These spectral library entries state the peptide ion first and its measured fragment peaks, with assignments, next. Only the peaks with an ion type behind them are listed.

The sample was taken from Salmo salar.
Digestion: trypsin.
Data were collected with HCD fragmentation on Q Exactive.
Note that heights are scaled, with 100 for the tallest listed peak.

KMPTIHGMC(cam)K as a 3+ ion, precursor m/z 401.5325
104.053 17 imm(M)
110.072 48 imm(H)
129.103 100 y1-H2O
130.086 11 y1-NH3
133.043 15 imm(C(cam))
147.113 16 y1
243.116 5 b2-NH3
289.132 5 y2-H2O
294.183 5 PTI-H2O internal
307.144 22 y2
312.191 4 PTI internal
316.637 20 y5++
326.128 5 HGM internal
373.178 6 y6++
414.696 3 y7-H2O++
423.700 6 y7++
438.184 5 y3
463.222 3 y8-H2O++
472.229 29 y8++
486.159 3 HGMC(cam) internal
495.207 29 y4
554.299 3 b5-NH3
632.265 24 y5
745.349 9 y6
846.398 8 y7
943.447 4 y8
Conf.: 0.99

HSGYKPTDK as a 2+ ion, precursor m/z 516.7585
110.072 100 imm(H)
129.102 38 y1-H2O
130.087 7 y1-NH3
147.113 12 y1
225.098 30 b2
262.140 7 y2
442.228 8 y4-H2O
443.705 10 b8++
460.238 26 y4
507.755 31 precursor-H2O++
808.425 10 y7
895.448 14 y8
Conf.: 0.99

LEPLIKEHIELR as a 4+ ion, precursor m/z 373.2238
102.055 15 imm(E)
110.072 27 imm(H)
175.119 34 y1
215.139 81 a2
243.134 24 b2
288.203 76 y2
334.197 37 y5++
389.714 14 y6-H2O++
395.203 10 KEH internal
398.718 13 y6++
399.234 13 y3-H2O
416.587 43 y10+++
417.246 72 y3
462.765 100 y7++
508.285 13 IKEH internal
519.309 63 y8++
530.329 54 y4
575.849 32 y9++
667.383 46 y5
778.419 10 y6-H2O
796.432 56 y6
924.521 18 y7
Conf.: 0.99

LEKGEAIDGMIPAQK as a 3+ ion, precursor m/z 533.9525
101.071 11 imm(Q)
104.053 18 imm(M)
129.102 22 y1-H2O
130.086 5 y1-NH3
141.102 5 PA-CO internal
147.112 11 y1
169.097 10 PA internal
186.123 4 KG internal
187.071 4 GE internal
189.069 4 GM internal
215.139 9 a2
222.135 13 y4++
225.122 6 b2-H2O
240.096 4 GEA-H2O internal
243.133 5 b2
257.160 12 y2-H2O
258.109 7 GEA internal
258.144 18 y2-NH3
275.170 13 y2
278.674 4 y5++
297.155 26 PAQ internal
304.094 11 DGM internal
315.164 8 EKG internal
346.207 11 y3
371.190 4 GEAI internal
386.203 9 KGEA internal
425.250 5 y4-H2O
443.260 100 y4
556.345 18 y5
628.328 18 b6
744.406 11 y7
859.431 10 y8
1044.494 6 b10
Conf.: 0.99